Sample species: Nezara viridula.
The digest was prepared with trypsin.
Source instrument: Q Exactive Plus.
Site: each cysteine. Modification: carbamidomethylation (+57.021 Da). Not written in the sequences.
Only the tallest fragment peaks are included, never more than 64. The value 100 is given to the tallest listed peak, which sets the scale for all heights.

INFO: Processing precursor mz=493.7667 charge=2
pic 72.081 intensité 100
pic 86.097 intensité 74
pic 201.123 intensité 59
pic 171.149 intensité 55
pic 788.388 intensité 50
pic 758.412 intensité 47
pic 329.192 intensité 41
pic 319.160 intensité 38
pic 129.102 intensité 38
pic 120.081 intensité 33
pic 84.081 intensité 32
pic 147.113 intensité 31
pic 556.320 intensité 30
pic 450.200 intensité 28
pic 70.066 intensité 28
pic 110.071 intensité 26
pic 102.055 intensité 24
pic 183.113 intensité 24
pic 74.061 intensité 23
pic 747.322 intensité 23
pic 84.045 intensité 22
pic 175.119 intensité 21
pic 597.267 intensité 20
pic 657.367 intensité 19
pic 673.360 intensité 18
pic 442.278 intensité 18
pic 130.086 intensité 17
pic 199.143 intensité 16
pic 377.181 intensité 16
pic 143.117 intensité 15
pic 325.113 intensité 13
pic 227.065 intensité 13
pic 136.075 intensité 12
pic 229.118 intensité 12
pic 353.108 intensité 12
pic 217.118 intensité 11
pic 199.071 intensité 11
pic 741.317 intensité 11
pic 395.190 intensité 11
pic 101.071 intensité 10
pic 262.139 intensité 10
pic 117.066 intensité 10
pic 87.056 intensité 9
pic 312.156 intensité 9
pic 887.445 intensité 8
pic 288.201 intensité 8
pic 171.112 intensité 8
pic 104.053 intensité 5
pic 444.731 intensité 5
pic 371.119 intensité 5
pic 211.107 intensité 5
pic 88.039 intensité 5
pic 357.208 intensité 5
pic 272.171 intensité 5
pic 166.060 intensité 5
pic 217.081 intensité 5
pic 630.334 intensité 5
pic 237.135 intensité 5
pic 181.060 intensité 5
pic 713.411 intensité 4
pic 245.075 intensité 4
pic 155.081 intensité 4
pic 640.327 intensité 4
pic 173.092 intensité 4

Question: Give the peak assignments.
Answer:
| m/z | ion |
|---|---|
| 70.066 | imm(P) |
| 72.081 | imm(V) |
| 74.061 | imm(T) |
| 84.045 | imm(E-H2O) |
| 86.097 | imm(L/I) |
| 87.056 | imm(N) |
| 102.055 | a1 |
| 175.119 | y1 |
| 201.123 | a2 |
| 211.107 | b2-H2O |
| 229.118 | b2 |
| 272.171 | y2 |
| 312.156 | b3-H2O |
| 329.192 | y3 |
| 442.278 | y4 |
| 556.320 | y5 |
| 640.327 | b6-H2O |
| 657.367 | y6 |
| 758.412 | y7 |

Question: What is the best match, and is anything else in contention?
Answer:
- EVTTNLGPR - firm, 99%

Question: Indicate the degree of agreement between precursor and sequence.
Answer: Theoretical m/z 493.7669; mass error -0.4 ppm.

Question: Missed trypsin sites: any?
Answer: No, none.